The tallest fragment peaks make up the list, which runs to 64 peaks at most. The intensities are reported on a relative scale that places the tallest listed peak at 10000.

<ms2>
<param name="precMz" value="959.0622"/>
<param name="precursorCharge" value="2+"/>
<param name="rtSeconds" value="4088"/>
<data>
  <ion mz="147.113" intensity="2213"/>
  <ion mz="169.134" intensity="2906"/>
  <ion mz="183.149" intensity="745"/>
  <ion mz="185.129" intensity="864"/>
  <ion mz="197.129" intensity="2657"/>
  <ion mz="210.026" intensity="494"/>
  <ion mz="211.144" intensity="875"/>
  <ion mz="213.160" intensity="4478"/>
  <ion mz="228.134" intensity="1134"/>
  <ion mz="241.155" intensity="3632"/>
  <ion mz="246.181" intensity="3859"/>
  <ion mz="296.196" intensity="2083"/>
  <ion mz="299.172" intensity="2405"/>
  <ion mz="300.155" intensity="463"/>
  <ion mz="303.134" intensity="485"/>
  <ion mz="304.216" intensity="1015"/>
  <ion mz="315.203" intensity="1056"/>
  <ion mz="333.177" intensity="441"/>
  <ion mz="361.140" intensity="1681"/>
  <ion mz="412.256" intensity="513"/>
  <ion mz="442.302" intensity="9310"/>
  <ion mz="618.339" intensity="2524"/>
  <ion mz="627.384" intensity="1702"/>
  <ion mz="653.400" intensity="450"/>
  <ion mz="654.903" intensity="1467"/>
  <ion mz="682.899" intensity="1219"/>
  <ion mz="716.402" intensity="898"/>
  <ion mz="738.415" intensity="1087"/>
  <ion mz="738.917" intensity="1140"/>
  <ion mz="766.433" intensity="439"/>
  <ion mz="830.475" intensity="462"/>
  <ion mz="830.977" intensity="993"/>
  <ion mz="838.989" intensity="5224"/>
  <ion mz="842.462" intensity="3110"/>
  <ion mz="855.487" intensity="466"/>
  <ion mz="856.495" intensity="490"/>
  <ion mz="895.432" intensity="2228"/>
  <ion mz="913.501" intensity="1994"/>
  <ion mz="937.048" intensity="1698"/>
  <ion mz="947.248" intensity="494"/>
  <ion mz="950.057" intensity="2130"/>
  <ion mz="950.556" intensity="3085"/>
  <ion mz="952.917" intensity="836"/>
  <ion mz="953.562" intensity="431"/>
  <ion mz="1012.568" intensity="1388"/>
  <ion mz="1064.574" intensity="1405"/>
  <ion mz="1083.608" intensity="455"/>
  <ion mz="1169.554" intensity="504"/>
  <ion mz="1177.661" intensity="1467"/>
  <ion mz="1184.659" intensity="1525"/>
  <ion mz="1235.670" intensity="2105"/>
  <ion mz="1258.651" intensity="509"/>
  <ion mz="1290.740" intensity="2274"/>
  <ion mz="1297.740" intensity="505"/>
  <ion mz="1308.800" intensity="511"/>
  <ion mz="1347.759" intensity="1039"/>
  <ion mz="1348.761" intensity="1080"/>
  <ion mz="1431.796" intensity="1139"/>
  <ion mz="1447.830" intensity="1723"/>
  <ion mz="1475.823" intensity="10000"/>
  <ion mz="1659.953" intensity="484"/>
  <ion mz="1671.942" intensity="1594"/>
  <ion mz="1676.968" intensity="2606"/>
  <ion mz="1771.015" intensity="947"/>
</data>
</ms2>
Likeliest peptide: [Delta:H(2)C(2)]-LTPVGDRLGELLGQPVVK - 0.80
Neutral mass: 1916.110 Da
Ions assigned: y1 +K 147.113; y2 +V 246.181; y4 +PV 442.302; y6 +GQ 627.384; y12 1308.800; y12++ 654.903; y16 1676.968; y16++ 838.989; b2 +[Delta:H(2)C(2)]-LT 241.155; b10 1064.574; b11 +L 1177.661; b12 +L 1290.740; b13 +G 1347.759; b14 +Q 1475.823; b14++ 738.415; b16 +PV 1671.942; b17 +V 1771.015; y16-NH3 1659.953; y16-NH3++ 830.475; a2 213.160; a14 1447.830; p-H2O++ 950.057; p-NH3++ 950.556; int(PV-CO) 169.134; int(PV) 197.129; int(PVV) 296.196; int(LGQ) 299.172; int(LGE) 300.155; int(LLGQ) 412.256; b14++ isotope 738.917; b13 isotope 1348.761

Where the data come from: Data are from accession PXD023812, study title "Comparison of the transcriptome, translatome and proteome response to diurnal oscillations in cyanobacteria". The sample analysed here came from Synechocystis sp. PCC 6803 substr. GT-I. Bead-beating lysis in 8 M urea/TEAB, DTT/CAA reduction-alkylation, Lys-C then trypsin digestion, C18 Sep-Pak cleanup; nanoLC on 50 cm C18 column, 90 min gradient, Q Exactive HF data-dependent Top 8 acquisition. The sample: strain: PCC 6803 substrain GT-I; material: cells; medium: BG-11; setting: turbidostat photobioreactor, artificial day-night light regime, 7% CO2. Protease for the digest: trypsin. Note that the data were acquired on Q Exactive HF with HCD fragmentation.